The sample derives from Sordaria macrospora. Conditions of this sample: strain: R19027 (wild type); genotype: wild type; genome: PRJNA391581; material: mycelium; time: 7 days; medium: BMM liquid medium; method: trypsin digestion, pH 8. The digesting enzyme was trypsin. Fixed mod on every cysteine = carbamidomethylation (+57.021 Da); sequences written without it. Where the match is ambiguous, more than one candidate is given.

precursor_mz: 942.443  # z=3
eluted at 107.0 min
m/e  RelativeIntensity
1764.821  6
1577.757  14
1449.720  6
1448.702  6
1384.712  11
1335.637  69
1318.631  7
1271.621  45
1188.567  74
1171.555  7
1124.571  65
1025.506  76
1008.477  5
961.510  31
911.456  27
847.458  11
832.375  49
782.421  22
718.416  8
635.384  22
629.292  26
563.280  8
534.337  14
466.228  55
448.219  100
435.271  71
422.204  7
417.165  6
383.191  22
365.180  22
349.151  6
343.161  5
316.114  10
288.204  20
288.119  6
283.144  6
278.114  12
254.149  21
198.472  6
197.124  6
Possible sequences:
1. (pyro)-QGITTYNAETGEELFYNEM(ox)TVFLR (prob. 90%)
PTMs: cyclisation to pyroglutamate on the N-terminus and oxidation on M19 | Formula: C126H185N29O43S | Theoretical neutral mass: 2824.2902 Da | Intensity explained: 77% | Backbone bonds with an ion: 13 of 23 | Organism: Sordaria macrospora | Precursor neutral mass: 2824.307 Da
Peak annotations: 254.149 (a3) | 278.114 (int. YN) | 288.119 (int. ETG) | 288.204 (y2) | 316.114 (int. GEE) | 349.151 (int. YNA) | 365.180 (b4-H2O) | 383.191 (b4) | 435.271 (y3) | 466.228 (b5-H2O) | 534.337 (y4) | 629.292 (b6-H2O) | 635.384 (y5) | 782.421 (y6) | 832.375 (b8) | 847.458 (y7-CH4SO) | 911.456 (y7) | 961.510 (y8-CH4SO) | 1008.477 (y8-NH3) | 1025.506 (y8) | 1124.571 (y9-CH4SO) | 1188.567 (y9) | 1335.637 (y10) | 1384.712 (y11-CH4SO) | 1448.702 (y11) | 1577.757 (y12)